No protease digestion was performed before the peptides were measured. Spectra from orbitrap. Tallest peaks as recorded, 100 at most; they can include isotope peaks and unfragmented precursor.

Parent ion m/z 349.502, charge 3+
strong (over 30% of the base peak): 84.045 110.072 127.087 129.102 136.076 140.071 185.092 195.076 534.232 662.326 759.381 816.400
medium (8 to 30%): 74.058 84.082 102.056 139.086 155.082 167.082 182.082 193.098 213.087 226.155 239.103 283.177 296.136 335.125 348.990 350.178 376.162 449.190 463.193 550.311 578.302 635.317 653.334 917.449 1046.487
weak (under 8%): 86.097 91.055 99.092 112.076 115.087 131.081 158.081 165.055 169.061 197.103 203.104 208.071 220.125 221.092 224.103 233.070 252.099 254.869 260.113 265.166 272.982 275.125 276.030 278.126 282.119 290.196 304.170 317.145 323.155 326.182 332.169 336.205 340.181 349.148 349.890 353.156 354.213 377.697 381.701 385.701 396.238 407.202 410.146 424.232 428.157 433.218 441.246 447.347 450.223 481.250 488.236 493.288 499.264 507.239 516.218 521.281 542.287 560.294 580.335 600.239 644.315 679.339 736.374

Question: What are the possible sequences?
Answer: ETGPKASHGY
Estimated confidence: secure, 99%

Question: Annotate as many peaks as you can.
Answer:
ion	m/z
imm(E-18)	84.045
imm(K-17)	84.082
a1	102.056
imm(H)	110.072
imm(Y)	136.076
y1	182.082
a2	203.104
b2-18	213.087
y2-18	221.092
y2	239.103
internal ASH-18	278.126
internal SHG	282.119
internal GPK	283.177
internal ASH	296.136
y6-17^2	323.155
internal ASHG	353.156
internal GPKA	354.213
y3	376.162
internal KASH	424.232
y9-18^2	450.223
y4	463.193
y5-18	516.218
internal PKASH	521.281
y5	534.232
internal PKASHG	578.302
y6-18	644.315
y6	662.326
y7	759.381
y8	816.400
y9	917.449
precursor	1046.487

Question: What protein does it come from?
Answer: Src substrate cortactin (CTTN, Q14247), residues 75 to 84.

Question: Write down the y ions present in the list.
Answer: y1, y2, y3, y4, y5, y6, y7, y8 and y9.

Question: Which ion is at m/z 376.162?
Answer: The signal at m/z 376.162 corresponds to y3, namely the last 3 residues (HGY), charge 1+.